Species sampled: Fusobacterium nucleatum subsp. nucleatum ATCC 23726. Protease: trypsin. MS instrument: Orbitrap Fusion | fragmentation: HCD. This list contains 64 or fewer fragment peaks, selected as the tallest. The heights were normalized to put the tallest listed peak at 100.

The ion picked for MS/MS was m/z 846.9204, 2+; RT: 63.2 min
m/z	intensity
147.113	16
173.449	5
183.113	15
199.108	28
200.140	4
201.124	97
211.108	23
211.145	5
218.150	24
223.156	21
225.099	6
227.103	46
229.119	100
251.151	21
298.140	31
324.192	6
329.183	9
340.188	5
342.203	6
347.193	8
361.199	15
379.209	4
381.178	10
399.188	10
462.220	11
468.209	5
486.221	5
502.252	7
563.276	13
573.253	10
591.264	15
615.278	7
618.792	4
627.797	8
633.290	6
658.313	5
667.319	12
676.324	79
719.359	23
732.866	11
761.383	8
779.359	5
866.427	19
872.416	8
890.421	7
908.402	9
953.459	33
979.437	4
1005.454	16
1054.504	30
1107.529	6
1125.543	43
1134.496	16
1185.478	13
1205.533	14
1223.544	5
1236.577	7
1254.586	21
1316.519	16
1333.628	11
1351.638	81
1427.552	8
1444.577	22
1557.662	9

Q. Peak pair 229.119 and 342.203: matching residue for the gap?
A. The distance between the peaks is 113.084, which fits the residue mass of leucine or isoleucine (L/I), 113.084.

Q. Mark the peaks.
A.
m/z 147.113: y1
m/z 199.108: int PE-CO
m/z 200.140: y2-H2O
m/z 201.124: a2
m/z 211.108: b2-H2O
m/z 211.145: int LP
m/z 218.150: y2
m/z 227.103: int PE
m/z 229.119: b2
m/z 298.140: int PEA
m/z 324.192: b3-H2O
m/z 329.183: y3-H2O
m/z 340.188: int LPE
m/z 342.203: b3
m/z 347.193: y3
m/z 399.188: int PEAT
m/z 462.220: y4
m/z 486.221: int PEATS
m/z 563.276: y10(2+)
m/z 573.253: y5-H2O
m/z 591.264: y5
m/z 618.792: y11-H2O(2+)
m/z 627.797: y11(2+)
m/z 633.290: int PEATSF
m/z 667.319: y12-H2O(2+)
m/z 676.324: y12(2+)
m/z 719.359: y6
m/z 732.866: y13(2+)
m/z 866.427: y7
m/z 953.459: y8
m/z 1054.504: y9
m/z 1107.529: y10-H2O
m/z 1125.543: y10
m/z 1236.577: y11-H2O
m/z 1254.586: y11
m/z 1333.628: y12-H2O
m/z 1351.638: y12

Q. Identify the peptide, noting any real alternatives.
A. EVLPEATSFKEDEAK
Match probability: 0.99
Next best: -

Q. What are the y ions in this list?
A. y1, y2, y3, y4, y5, y6, y7, y8, y9, y10, y11, y12 and y13.

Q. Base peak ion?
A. m/z 229.119 is due to b2, that is, the first 2 residues (EV), charge 1+.